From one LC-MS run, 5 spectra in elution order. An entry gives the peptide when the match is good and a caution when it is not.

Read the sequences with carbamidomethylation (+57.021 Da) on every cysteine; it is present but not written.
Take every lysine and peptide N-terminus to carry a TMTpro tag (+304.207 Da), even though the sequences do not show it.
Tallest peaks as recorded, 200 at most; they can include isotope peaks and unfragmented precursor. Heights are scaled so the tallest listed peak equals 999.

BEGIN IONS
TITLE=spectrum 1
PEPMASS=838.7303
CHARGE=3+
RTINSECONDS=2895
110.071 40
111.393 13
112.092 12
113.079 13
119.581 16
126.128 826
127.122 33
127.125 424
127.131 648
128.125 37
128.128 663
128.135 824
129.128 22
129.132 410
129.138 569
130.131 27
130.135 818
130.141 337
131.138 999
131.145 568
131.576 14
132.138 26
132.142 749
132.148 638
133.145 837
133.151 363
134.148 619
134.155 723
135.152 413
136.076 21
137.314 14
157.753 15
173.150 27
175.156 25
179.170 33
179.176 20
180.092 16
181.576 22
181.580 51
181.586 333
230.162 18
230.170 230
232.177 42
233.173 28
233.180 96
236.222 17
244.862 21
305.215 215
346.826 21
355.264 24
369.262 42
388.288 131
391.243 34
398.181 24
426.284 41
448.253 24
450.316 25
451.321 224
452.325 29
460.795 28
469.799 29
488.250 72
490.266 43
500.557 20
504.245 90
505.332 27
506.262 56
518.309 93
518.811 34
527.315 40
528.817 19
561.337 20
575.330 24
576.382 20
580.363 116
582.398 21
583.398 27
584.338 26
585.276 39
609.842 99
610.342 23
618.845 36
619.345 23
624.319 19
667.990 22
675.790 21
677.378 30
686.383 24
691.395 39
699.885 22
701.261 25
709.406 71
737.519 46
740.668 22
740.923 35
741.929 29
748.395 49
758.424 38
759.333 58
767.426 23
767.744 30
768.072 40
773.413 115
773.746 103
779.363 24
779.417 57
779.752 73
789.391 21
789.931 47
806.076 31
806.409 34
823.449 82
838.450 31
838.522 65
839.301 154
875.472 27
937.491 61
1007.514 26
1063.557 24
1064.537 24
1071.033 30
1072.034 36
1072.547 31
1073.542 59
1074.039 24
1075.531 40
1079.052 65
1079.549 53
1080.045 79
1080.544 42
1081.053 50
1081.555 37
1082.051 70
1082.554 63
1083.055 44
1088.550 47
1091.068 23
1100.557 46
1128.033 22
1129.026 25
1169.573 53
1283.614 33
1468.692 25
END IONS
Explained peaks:
451.32: y1+
580.36: y2+
709.41: y3+
823.45: y4+
937.49: y5+
1100.56: y6+
737.52: b1+
369.26: b1++
426.28: b2++
624.32: b5++
691.40: y3-H2O+
1169.57: y7-H3PO4+
1283.61: y8-H3PO4+
460.80: b3-H3PO4++
518.31: b4-H3PO4++
575.33: b5-H3PO4++
806.08: precursor-H3PO4+++
136.08: imm. Y
305.22: tag ion
126.13: tag reporter
127.12: tag reporter
127.13: tag reporter
127.13: tag reporter
128.13: tag reporter
128.13: tag reporter
128.14: tag reporter
129.13: tag reporter
129.13: tag reporter
129.14: tag reporter
130.13: tag reporter
130.14: tag reporter
130.14: tag reporter
131.14: tag reporter
131.15: tag reporter
132.14: tag reporter
132.14: tag reporter
132.15: tag reporter
133.15: tag reporter
133.15: tag reporter
134.15: tag reporter
134.16: tag reporter
135.15: tag reporter
452.33: y1+ isotope
518.81: b4-H3PO4++ isotope
806.41: precursor-H3PO4+++ isotope
Sequence: KNS[Phospho]DNS[Phospho]YNNEEK
Match confidence: 90%
Other possibilities: KNS[Phospho]DNSY[Phospho]NNEEK, probability 5%
Same sequence; the site is what is uncertain.
Formula: C81[13C]21H165N21[15N]6O41P2 | Theoretical neutral mass: 2513.1658 Da | Protein's organism: Plasmodium falciparum

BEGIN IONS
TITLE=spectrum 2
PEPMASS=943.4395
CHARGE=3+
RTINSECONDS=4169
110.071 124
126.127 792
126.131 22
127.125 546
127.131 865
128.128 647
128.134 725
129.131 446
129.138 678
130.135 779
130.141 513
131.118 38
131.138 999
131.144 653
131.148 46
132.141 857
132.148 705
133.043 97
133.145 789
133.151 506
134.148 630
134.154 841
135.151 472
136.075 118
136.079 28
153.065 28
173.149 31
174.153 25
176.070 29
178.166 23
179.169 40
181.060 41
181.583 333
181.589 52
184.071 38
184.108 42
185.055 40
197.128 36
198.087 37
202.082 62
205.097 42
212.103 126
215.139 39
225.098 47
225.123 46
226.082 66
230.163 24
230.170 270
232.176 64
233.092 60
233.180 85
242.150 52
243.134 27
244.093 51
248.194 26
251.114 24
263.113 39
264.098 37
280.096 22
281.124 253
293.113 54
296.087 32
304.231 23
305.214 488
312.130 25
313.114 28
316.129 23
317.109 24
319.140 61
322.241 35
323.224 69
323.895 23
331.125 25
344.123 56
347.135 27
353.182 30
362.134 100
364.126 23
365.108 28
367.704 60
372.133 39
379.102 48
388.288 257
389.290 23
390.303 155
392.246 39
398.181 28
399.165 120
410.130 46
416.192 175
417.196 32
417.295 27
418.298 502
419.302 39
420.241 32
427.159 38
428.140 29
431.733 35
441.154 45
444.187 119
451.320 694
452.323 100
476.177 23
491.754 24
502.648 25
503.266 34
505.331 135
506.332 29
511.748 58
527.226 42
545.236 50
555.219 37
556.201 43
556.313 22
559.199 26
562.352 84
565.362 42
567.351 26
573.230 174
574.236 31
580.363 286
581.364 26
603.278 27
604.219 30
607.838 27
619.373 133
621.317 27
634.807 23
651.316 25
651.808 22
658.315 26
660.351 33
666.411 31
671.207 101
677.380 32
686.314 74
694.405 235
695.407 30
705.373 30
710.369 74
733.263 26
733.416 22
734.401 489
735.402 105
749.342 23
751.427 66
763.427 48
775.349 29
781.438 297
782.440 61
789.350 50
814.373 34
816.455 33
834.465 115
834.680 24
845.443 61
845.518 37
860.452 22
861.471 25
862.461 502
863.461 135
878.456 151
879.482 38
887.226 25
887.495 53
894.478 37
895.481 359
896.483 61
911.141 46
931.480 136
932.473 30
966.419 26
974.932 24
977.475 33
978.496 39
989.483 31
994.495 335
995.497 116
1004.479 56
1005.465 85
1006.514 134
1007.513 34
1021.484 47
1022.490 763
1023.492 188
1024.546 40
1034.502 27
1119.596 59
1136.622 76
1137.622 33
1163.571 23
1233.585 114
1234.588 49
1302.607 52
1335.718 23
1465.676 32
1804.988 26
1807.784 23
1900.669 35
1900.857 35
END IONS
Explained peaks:
451.32: y1+
580.36: y2+
694.41: y3+
781.44: y4+
895.48: y5+
1136.62: y7+
418.30: b1+
505.33: b2+
619.37: b3+
734.40: b4+
862.46: b5+
1022.49: b6+
1233.59: b8+
562.35: y2-H2O+
677.38: y3-NH3+
763.43: y4-H2O+
878.46: y5-NH3+
1006.51: y6-NH3+
503.27: y6-H2O++
1119.60: y7-NH3+
974.93: y13-H2O++
1004.48: b6-H2O+
1005.47: b6-NH3+
1302.61: b9-H3PO4+
1465.68: b10-H3PO4+
390.30: a1+
834.47: a5+
994.50: a6+
184.07: int SN-H2O
184.11: int PN-CO
202.08: int SN
212.10: int PN
215.14: int EL-CO
225.12: int EL-H2O
242.15: int LQ
243.13: int EL
244.09: int DQ
293.11: int YE
313.11: int SNE-H2O
317.11: int SND
331.13: int SNE
372.13: int CPN
379.10: int PNS[Phospho]
444.19: int QNSN
671.21: int PNS[Phospho]YE
133.04: imm. C(cam)
136.08: imm. Y
305.21: tag ion
126.13: tag reporter
126.13: tag reporter
127.13: tag reporter
127.13: tag reporter
128.13: tag reporter
128.13: tag reporter
129.13: tag reporter
129.14: tag reporter
130.14: tag reporter
130.14: tag reporter
131.14: tag reporter
131.14: tag reporter
131.15: tag reporter
132.14: tag reporter
132.15: tag reporter
133.15: tag reporter
133.15: tag reporter
134.15: tag reporter
134.15: tag reporter
135.15: tag reporter
419.30: b1+ isotope
452.32: y1+ isotope
506.33: b2+ isotope
581.36: y2+ isotope
695.41: y3+ isotope
735.40: b4+ isotope
782.44: y4+ isotope
863.46: b5+ isotope
896.48: y5+ isotope
995.50: a6+ isotope
1007.51: y6-NH3+ isotope
1023.49: b6+ isotope
1137.62: y7+ isotope
1234.59: b8+ isotope
Sequence: ISNDQCPNS[Phospho]YELQNSNEK
Match confidence: 90%
Other possibilities: ISNDQCPNSY[Phospho]ELQNSNEK, probability 5%
Same sequence; the site is what is uncertain.
Formula: C102[13C]14H185N28[15N]4O45PS | Theoretical neutral mass: 2827.2981 Da | Protein's organism: Plasmodium falciparum

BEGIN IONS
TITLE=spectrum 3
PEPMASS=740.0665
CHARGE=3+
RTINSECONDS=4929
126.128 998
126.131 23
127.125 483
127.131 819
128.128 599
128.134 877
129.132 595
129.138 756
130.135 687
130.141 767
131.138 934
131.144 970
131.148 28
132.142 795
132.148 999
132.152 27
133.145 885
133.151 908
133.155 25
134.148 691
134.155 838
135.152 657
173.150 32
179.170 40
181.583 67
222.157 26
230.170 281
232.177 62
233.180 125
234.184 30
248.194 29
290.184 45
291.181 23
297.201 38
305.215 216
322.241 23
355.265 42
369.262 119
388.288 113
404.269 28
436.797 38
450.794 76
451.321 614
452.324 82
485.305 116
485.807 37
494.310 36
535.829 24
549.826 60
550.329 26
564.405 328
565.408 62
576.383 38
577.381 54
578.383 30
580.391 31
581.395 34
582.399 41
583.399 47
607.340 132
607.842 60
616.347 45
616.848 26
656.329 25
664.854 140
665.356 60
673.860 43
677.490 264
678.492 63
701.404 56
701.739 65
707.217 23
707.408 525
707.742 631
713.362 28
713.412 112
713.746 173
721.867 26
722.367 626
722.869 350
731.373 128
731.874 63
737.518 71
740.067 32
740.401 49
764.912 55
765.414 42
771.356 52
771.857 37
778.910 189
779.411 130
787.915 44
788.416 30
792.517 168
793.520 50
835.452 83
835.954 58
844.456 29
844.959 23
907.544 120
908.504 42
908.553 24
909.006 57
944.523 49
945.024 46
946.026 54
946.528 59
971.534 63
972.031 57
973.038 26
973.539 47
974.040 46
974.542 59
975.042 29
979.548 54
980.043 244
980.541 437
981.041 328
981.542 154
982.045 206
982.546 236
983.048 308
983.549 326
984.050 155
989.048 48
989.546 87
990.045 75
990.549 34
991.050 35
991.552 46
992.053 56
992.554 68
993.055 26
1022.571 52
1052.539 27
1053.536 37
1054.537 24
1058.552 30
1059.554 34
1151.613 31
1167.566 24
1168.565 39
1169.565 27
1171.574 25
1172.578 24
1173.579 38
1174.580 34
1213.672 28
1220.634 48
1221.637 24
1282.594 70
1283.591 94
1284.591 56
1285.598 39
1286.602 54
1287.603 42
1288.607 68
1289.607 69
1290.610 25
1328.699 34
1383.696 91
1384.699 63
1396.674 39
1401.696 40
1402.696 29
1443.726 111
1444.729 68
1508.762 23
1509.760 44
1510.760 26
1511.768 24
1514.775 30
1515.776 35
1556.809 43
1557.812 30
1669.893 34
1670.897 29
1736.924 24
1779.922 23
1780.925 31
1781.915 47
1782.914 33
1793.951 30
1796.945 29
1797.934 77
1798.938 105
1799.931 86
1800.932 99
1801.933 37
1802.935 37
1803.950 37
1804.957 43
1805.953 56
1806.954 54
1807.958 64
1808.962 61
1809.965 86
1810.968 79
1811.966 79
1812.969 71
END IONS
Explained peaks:
451.32: y1+
564.41: y2+
677.49: y3+
792.52: y4+
907.54: y5+
1022.57: y6+
1151.61: y7+
737.52: b1+
369.26: b1++
450.79: b2++
656.33: b5++
771.36: b7++
1220.63: y8-H3PO4+
1383.70: y9-H3PO4+
485.31: b3-H3PO4++
549.83: b4-H3PO4++
1213.67: b5-H3PO4+
607.34: b5-H3PO4++
1328.70: b6-H3PO4+
664.85: b6-H3PO4++
1443.73: b7-H3PO4+
722.37: b7-H3PO4++
1556.81: b8-H3PO4+
778.91: b8-H3PO4++
1669.89: b9-H3PO4+
835.45: b9-H3PO4++
707.41: precursor-H3PO4+++
740.07: precursor+++
305.22: tag ion
126.13: tag reporter
126.13: tag reporter
127.13: tag reporter
127.13: tag reporter
128.13: tag reporter
128.13: tag reporter
129.13: tag reporter
129.14: tag reporter
130.14: tag reporter
130.14: tag reporter
131.14: tag reporter
131.14: tag reporter
131.15: tag reporter
132.14: tag reporter
132.15: tag reporter
132.15: tag reporter
133.15: tag reporter
133.15: tag reporter
133.16: tag reporter
134.15: tag reporter
134.16: tag reporter
135.15: tag reporter
452.32: y1+ isotope
485.81: b3-H3PO4++ isotope
550.33: b4-H3PO4++ isotope
565.41: y2+ isotope
607.84: b5-H3PO4++ isotope
665.36: b6-H3PO4++ isotope
678.49: y3+ isotope
707.74: precursor-H3PO4+++ isotope
722.87: b7-H3PO4++ isotope
740.40: precursor+++ isotope
771.86: b7++ isotope
779.41: b8-H3PO4++ isotope
793.52: y4+ isotope
835.95: b9-H3PO4++ isotope
908.55: y5+ isotope
1221.64: y8-H3PO4+ isotope
1384.70: y9-H3PO4+ isotope
1444.73: b7-H3PO4+ isotope
1557.81: b8-H3PO4+ isotope
1670.90: b9-H3PO4+ isotope
Sequence: KYS[Phospho]EDDDIIK
Match confidence: 99%
Formula: C77[13C]21H160N15[15N]6O33P | Theoretical neutral mass: 2217.1752 Da | Protein's organism: Plasmodium falciparum

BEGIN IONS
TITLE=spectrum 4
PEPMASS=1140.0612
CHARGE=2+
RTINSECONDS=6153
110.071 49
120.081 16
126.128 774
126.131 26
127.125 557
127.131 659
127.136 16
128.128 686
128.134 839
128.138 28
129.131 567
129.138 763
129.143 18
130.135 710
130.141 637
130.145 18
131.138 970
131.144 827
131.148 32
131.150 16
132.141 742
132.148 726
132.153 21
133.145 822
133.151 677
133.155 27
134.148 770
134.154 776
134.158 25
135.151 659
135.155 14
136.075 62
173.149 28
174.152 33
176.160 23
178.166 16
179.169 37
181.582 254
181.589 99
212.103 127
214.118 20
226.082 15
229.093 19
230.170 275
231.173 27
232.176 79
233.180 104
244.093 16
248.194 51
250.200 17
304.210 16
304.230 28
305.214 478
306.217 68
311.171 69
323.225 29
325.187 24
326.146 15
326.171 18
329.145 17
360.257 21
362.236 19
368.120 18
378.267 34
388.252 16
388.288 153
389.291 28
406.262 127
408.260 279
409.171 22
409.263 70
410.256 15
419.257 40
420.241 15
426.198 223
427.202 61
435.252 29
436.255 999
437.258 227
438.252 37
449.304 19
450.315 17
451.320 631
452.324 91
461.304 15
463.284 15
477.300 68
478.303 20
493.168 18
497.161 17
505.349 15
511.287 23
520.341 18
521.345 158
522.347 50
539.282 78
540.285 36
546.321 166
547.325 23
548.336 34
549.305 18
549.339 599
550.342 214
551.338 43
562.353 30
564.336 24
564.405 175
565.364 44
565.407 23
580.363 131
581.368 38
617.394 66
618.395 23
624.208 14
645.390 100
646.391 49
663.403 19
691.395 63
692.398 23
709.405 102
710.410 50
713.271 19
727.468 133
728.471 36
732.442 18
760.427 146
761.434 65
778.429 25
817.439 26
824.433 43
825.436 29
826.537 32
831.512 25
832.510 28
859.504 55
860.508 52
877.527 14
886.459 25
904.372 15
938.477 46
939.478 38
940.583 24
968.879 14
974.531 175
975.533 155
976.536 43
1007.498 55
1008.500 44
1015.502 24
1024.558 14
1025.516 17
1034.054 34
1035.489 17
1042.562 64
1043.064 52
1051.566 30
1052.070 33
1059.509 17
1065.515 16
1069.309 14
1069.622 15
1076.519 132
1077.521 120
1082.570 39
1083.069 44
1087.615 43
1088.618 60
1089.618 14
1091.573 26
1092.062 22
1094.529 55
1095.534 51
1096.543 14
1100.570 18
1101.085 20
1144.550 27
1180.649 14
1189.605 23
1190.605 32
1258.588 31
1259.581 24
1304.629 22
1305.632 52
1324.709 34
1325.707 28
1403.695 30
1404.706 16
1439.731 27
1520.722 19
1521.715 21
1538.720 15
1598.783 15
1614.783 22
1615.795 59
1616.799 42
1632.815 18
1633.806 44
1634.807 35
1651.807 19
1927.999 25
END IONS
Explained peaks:
451.32: y1+
580.36: y2+
709.41: y3+
824.43: y4+
938.48: y5+
436.26: b1+
549.34: b2+
859.50: b5+
974.53: b6+
1087.62: b7+
562.35: y2-H2O+
691.40: y3-H2O+
1007.50: y6-H3PO4+
1094.53: y7-H3PO4+
1632.82: y12-H3PO4+
408.26: a1+
521.35: a2+
831.51: a5+
212.10: int PN
214.12: int NV
311.17: int PNV
325.19: int LPN
329.15: int NVD
368.12: int ISS[Phospho]
426.20: int PNVD
539.28: int PNVDI
305.21: tag ion
126.13: tag reporter
126.13: tag reporter
127.13: tag reporter
127.13: tag reporter
127.14: tag reporter
128.13: tag reporter
128.13: tag reporter
128.14: tag reporter
129.13: tag reporter
129.14: tag reporter
129.14: tag reporter
130.14: tag reporter
130.14: tag reporter
130.15: tag reporter
131.14: tag reporter
131.14: tag reporter
131.15: tag reporter
131.15: tag reporter
132.14: tag reporter
132.15: tag reporter
132.15: tag reporter
133.15: tag reporter
133.15: tag reporter
133.16: tag reporter
134.15: tag reporter
134.15: tag reporter
134.16: tag reporter
135.15: tag reporter
135.16: tag reporter
306.22: tag ion isotope
409.26: a1+ isotope
427.20: int PNVD isotope
437.26: b1+ isotope
452.32: y1+ isotope
522.35: a2+ isotope
540.29: int PNVDI isotope
550.34: b2+ isotope
581.37: y2+ isotope
692.40: y3-H2O+ isotope
710.41: y3+ isotope
825.44: y4+ isotope
860.51: b5+ isotope
939.48: y5+ isotope
975.53: b6+ isotope
976.54: b6+ 2nd isotope
1008.50: y6-H3PO4+ isotope
1095.53: y7-H3PO4+ isotope
1096.54: y7-H3PO4+ 2nd isotope
Sequence: MLPNVDISS[Phospho]NDEEK
Match confidence: 90%
Other possibilities: MLPNVDIS[Phospho]SNDEEK, probability 10%
Same sequence; the site is what is uncertain.
Formula: C81[13C]14H158N19[15N]4O36PS | Theoretical neutral mass: 2278.1049 Da | Protein's organism: Plasmodium falciparum

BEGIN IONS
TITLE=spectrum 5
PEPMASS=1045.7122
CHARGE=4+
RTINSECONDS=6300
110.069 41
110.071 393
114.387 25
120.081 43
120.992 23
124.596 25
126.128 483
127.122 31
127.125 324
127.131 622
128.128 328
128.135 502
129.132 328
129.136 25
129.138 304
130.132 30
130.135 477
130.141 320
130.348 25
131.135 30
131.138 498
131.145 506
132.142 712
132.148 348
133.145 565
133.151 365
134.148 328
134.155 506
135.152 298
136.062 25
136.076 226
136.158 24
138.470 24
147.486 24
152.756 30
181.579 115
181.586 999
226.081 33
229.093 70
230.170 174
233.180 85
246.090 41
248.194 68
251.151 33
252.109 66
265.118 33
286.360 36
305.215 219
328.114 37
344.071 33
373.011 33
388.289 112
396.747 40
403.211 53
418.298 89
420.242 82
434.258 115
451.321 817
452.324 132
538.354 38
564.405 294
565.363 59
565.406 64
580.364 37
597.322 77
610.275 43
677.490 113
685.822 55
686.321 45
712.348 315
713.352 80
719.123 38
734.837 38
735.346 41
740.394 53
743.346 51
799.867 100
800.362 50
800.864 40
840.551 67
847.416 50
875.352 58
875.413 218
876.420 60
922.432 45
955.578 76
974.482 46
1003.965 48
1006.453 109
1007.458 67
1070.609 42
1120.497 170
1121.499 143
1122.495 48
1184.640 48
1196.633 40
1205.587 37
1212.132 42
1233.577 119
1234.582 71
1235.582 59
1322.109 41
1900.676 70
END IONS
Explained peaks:
451.32: y1+
564.41: y2+
677.49: y3+
840.55: y4+
955.58: y5+
1070.61: y6+
1184.64: y7+
434.26: b1+
597.32: b2+
712.35: b3+
875.41: b4+
1006.45: b5+
1120.50: b6+
1233.58: b7+
685.82: b8++
799.87: b10++
847.42: a4+
1205.59: a7+
229.09: int NN
246.09: int MN
251.15: int LH
252.11: int HN
110.07: imm. H
136.08: imm. Y
305.22: tag ion
126.13: tag reporter
127.12: tag reporter
127.13: tag reporter
127.13: tag reporter
128.13: tag reporter
128.14: tag reporter
129.13: tag reporter
129.14: tag reporter
129.14: tag reporter
130.13: tag reporter
130.14: tag reporter
130.14: tag reporter
131.14: tag reporter
131.14: tag reporter
131.15: tag reporter
132.14: tag reporter
132.15: tag reporter
133.15: tag reporter
133.15: tag reporter
134.15: tag reporter
134.16: tag reporter
135.15: tag reporter
452.32: y1+ isotope
565.41: y2+ isotope
686.32: b8++ isotope
713.35: b3+ isotope
800.36: b10++ isotope
800.86: b10++ 2nd isotope
876.42: b4+ isotope
1007.46: b5+ isotope
1121.50: b6+ isotope
1122.50: b6+ 2nd isotope
1234.58: b7+ isotope
1235.58: b7+ 2nd isotope
Sequence: EYDYMNLHNNM[Oxidation]LS[Phospho]EEMQSDNHNDDYIIK
Match confidence: 35%
Other possibilities: EYDYMNLHNNM[Oxidation]LSEEMQS[Phospho]DNHNDDYIIK, probability 30%; EYDYMNLHNNMLS[Phospho]EEM[Oxidation]QSDNHNDDYIIK, probability 30%
Same sequence; the site is what is uncertain.
Protein's organism: Plasmodium falciparum

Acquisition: The biological source of the sample is Plasmodium falciparum 3D7. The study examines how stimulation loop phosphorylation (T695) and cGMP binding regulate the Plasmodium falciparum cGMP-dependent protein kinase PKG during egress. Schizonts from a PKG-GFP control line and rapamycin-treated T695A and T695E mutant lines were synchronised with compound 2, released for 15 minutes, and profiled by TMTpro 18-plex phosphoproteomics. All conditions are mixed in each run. Conditions of this sample: strain: 3D7; material: schizonts; treatment: compound 2 for 2 h then washout for 15 min; extract: phosphopeptides (SMOAC TiO2 and Fe-NTA), high pH reversed-phase fraction; tmt mix: PKG-GFP control, pkg T695A and pkg T695E lines (rapamycin treated), 3 biological x 2 technical replicates; fraction: 4. Proteins were proteolysed with trypsin. Fragmentation by HCD; spectra measured on Orbitrap Eclipse.